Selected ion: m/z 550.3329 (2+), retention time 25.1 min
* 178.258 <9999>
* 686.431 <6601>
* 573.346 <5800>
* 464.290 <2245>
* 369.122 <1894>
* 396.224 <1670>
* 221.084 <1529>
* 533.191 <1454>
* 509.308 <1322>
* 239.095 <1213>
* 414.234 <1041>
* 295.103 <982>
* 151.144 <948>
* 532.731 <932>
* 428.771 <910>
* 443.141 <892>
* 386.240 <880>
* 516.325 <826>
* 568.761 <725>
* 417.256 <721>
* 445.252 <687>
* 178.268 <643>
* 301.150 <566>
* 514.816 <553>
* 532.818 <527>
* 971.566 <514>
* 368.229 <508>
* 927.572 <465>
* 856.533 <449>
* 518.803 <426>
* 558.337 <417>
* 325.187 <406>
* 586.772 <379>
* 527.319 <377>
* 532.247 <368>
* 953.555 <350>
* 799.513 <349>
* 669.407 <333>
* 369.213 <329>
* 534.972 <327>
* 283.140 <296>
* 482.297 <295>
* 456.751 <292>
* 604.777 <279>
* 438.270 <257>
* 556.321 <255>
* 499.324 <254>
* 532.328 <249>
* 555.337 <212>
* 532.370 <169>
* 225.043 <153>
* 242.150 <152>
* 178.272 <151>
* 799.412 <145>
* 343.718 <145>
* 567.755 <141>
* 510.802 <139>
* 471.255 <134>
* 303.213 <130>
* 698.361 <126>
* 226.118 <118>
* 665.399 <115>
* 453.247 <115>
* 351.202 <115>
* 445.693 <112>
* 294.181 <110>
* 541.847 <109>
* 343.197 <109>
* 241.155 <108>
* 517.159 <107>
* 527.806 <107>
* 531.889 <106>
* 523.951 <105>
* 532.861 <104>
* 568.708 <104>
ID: ATAGIIGVNRK
Assignment confidence: high
Calculated monoisotopic mass: 1098.6509 Da; Error: +0.3 ppm; Intensity explained: 47%; Backbone bonds with an ion: 10 of 10; From protein: Clathrin heavy chain 1 (CLTC, Q00610); Protein positions: 311-321; Organism: Homo sapiens; Observed mass: 1098.651 Da
Peak assignments: 686.431 (y6); 573.346 (y5); 464.290 (y9++); 396.224 (b5-H2O); 509.308 (b6-H2O); 414.234 (b5); 428.771 (y8++); 386.240 (a5); 516.325 (y4); 417.256 (y3); 301.150 (b4); 514.816 (y10++); 927.572 (y9); 856.533 (y8); 527.319 (b6); 953.555 (b10); 799.513 (y7); 669.407 (y6-NH3); 283.140 (b4-H2O); 556.321 (y5-NH3); 499.324 (a6); 242.150 (int. AGI); 343.718 (y6++); 303.213 (y2); 226.118 (b3-H2O); 665.399 (b8-H2O); 343.197 (int. TAGI)

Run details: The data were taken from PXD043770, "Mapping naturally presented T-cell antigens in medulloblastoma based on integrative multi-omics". Source organism: Homo sapiens. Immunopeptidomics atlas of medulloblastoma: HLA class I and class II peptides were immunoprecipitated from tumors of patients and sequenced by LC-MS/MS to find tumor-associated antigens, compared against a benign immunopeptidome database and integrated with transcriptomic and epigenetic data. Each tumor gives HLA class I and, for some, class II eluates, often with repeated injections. Sample conditions: material: brain tumor tissue; clinical group: medulloblastoma; extract: HLA class I immunoprecipitation (W6/32). Prep note: protease digestion skipped. Spectra were recorded on Orbitrap Fusion Lumos using CID fragmentation.